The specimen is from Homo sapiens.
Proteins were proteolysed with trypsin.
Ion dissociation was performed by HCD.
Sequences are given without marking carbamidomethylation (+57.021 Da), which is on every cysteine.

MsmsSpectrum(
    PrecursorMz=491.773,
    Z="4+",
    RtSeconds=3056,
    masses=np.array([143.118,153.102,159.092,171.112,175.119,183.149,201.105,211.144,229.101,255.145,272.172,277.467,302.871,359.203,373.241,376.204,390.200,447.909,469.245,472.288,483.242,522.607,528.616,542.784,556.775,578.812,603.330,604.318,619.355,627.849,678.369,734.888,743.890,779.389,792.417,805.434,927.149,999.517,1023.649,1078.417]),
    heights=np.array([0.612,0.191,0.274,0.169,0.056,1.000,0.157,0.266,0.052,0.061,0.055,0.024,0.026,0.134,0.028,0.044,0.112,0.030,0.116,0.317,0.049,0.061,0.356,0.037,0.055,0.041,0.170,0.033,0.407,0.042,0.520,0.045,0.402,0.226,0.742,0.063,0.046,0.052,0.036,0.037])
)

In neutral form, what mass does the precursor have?
Take the m/z, subtract 1.00728, multiply what remains by 4, and you get 1963.063 Da.

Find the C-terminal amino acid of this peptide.
It is arginine (R).

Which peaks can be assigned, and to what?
{"y1 +R": 175.119, "y2 +P": 272.172, "y3 +S": 359.203, "y4 +L": 472.288, "y5 +F": 619.355, "y6 +W": 805.434, "y8 +GH": 999.517, "y10 2+ +VR": 627.849, "y11 2+ +T": 678.369, "y12 2+ +M": 743.890, "y13 2+ +P": 792.417, "y13 3+": 528.616, "b2 +AV": 171.112, "y2-NH3": 255.145, "y12-H2O 2+": 734.888, "b2-H2O": 153.102, "a2": 143.118, "int. PL-CO": 183.149, "int. PM-CO": 201.105, "int. PL": 211.144, "int. PM": 229.101, "imm. W": 159.092}

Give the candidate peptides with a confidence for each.
AVPLPMTVRGHWFLSPR
Certainty: very high, 99%
Lower-ranked matches: none found

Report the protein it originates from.
Phytanoyl-CoA hydroxylase-interacting protein (PHYHIP, Q92561), residues 65 to 81; it is shared, with other genes numbering 1.

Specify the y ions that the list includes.
y1, y2, y3, y4, y5, y6, y8, y10, y11, y12 and y13.